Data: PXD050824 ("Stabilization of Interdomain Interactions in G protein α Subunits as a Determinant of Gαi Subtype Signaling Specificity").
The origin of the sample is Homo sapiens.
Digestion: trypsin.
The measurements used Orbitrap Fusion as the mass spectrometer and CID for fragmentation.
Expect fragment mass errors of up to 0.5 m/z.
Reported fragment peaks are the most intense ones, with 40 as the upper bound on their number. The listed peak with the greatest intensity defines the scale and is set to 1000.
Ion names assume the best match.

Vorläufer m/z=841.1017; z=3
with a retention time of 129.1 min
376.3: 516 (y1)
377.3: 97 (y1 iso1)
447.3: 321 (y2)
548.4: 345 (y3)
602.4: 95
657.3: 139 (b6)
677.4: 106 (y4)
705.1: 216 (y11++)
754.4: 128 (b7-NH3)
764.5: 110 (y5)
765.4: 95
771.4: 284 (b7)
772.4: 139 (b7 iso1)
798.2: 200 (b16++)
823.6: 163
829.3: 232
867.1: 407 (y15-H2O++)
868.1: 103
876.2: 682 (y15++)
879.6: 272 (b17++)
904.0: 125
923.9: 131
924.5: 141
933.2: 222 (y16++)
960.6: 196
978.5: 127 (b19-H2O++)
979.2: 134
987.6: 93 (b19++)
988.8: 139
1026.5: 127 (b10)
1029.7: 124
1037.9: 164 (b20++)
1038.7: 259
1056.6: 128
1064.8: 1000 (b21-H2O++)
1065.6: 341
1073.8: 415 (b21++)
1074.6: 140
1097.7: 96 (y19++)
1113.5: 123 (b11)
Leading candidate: VDISLENPGTSPALEAYSETAK(+229.16)
Confidence in the match: almost certain, 99%
Modifications: a TMT 6/10/11-plex tag on K22
Formula: C107[13C]4H178N25[15N]O40
Calculated monoisotopic mass: 2520.2798 Da
Bond coverage: 11 of 21
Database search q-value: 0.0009
Protein match: Integrin alpha-2 (ITGA2, P17301)